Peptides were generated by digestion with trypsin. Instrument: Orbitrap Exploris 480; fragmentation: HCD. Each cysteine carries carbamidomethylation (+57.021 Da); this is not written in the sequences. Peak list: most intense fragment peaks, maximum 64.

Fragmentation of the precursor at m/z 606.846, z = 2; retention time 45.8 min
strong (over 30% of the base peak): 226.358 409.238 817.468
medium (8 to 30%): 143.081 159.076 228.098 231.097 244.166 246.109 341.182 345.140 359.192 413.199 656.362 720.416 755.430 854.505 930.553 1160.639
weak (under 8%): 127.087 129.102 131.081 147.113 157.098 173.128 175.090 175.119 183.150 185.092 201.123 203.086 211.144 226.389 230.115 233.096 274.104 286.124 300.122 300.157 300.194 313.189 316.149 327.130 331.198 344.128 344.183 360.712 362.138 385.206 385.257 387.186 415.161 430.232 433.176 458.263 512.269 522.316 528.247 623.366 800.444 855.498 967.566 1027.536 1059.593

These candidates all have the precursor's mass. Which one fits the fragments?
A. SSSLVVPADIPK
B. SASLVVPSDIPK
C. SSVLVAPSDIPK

Best fit: B
Tally of matched b and y ions: 2 for A, 9 for B and 3 for C.

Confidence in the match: almost certain
Peak assignments:
y1-18 129.102
a2 131.081
y1 147.113
b2 159.076
b3-18 228.098
y2 244.166
b3 246.109
int(PSD) 300.122
int(SLV) 300.194
int(SDI) 316.149
a4 331.198
b4-18 341.182
b4 359.192
b5 458.263
y6 656.362
y7 755.430
y8 854.505
Apparently also in the isolation window: AASDIAMTELPPTHPIR [z=3] - b2 143.081, y1 175.119, b3 230.115, b4 345.140, y3 385.257, y4 522.316, y5 623.366, y6 720.416, y7 817.468, y8 930.553, y9 1059.593, y10 1160.639